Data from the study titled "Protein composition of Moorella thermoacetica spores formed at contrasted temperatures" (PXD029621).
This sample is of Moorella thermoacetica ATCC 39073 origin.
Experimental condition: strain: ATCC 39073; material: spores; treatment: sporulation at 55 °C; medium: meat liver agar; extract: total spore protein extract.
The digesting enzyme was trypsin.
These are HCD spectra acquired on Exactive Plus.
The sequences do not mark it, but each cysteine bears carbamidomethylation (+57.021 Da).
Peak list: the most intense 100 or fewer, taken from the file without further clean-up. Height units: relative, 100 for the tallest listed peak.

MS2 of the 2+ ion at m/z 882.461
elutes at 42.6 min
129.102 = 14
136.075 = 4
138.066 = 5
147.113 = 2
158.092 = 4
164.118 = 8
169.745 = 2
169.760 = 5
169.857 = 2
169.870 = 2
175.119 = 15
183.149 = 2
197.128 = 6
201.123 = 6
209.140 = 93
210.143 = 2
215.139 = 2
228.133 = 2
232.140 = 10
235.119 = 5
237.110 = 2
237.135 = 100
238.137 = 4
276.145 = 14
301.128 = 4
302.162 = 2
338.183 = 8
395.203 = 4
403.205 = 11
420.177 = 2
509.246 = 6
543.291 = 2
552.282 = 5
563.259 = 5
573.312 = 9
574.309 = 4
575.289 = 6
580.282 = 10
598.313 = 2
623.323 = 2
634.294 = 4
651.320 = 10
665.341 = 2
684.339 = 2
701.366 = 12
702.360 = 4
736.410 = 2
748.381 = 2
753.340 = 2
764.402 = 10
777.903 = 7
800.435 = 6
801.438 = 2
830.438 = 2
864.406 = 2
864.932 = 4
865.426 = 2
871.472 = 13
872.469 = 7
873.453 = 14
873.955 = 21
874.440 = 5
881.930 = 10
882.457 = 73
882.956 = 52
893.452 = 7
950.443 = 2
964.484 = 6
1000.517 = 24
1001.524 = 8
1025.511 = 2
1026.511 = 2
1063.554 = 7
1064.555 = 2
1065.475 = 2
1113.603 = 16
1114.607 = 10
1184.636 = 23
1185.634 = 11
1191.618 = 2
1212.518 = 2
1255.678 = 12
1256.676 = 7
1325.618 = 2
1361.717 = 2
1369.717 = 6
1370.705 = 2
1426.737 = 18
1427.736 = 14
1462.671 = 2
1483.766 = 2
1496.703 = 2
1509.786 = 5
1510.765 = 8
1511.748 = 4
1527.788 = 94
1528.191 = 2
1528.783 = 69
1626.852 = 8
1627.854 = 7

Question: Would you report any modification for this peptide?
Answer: Modifications to report: none.

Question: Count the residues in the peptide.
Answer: 18 residues.

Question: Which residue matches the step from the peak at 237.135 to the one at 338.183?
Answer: That is a gap of 101.048, so it matches threonine (T) (residue mass 101.048).

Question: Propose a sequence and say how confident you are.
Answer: HVTGNAAIEAVQGIGNGR
Conf.: 99%

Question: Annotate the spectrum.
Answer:
y1+	175.119
y2+	232.140
y4+	403.205
y6+	573.312
y7+	701.366
y8+	800.435
y9+	871.472
y10+	1000.517
y11+	1113.603
y12+	1184.636
y13+	1255.678
y14+	1369.717
y15+	1426.737
y16+	1527.788
y17+	1626.852
b2+	237.135
b3+	338.183
b4+	395.203
b5+	509.246
b6+	580.282
b7+	651.320
b8+	764.402
b9+	893.452
b10+	964.484
b11+	1063.554
b12+	1191.618
b14+	1361.717
y1-NH3+	158.092
y7-NH3+	684.339
y16-H2O+	1509.786
y16-NH3+	1510.765
b6-NH3+	563.259
b7-NH3+	634.294
a2+	209.140
a7+	623.323
a8+	736.410
precursor-H2O++	873.453
precursor-NH3++	873.955
precursor++	882.457
int. VT	201.123
int. VQ	228.133
a2+ M+1	210.143
b2+ M+1	238.137
y8+ M+1	801.438
y9+ M+1	872.469
precursor++ M+1	882.956
y10+ M+1	1001.524
b11+ M+1	1064.555
y11+ M+1	1114.607
y12+ M+1	1185.634
y13+ M+1	1256.676
y15+ M+1	1427.736
y16+ M+1	1528.783
y17+ M+1	1627.854

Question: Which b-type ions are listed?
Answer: b2, b3, b4, b5, b6, b7, b8, b9, b10, b11, b12 and b14.